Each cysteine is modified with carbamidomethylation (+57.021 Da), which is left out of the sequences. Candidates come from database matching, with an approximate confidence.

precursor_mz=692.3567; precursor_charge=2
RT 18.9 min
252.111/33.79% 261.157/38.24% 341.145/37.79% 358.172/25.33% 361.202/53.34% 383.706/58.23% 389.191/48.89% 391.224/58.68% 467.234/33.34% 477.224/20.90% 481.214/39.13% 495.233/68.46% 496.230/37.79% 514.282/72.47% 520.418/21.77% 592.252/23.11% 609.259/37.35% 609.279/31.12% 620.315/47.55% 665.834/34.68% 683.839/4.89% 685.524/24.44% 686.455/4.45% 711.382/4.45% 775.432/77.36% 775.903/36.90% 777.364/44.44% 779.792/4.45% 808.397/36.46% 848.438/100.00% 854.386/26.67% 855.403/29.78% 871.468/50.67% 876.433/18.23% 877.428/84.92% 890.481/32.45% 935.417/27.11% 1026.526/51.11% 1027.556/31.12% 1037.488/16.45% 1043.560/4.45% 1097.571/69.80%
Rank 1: SQAAHNPAVFVDK (95%)
PTMs: none | Elemental formula: C61H94N18O19 | Mass error: +3.3 ppm | Bonds covered: 7 of 12 | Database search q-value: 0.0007 | Species: Chlamydomonas reinhardtii | Neutral mass: 1382.699 Da | Specificity: one end was not made by the enzyme | Stretches of unproven order: S1-A3, P7-A8, V11-K13
Ion assignments: 361.202 is y3, 775.432 is y7, 1026.526 is y9, 1097.571 is y10, 358.172 is b4, 495.233 is b5, 609.279 is b6, 777.364 is b8, 389.191 is b8^2, 876.433 is b9, 871.468 is y8-18, 341.145 is b4-17, 477.224 is b5-18, 592.252 is b6-17, 467.234 is a5, 848.438 is a9, 683.839 is prec-17^2

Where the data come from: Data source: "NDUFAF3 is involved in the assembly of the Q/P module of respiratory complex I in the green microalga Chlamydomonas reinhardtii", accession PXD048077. Derived from Chlamydomonas reinhardtii. Experimental condition: material: purified mitochondria; extract: immunoprecipitation eluate. The peptides come from proteins digested with trypsin. Measurements were performed with Q Exactive as the instrument.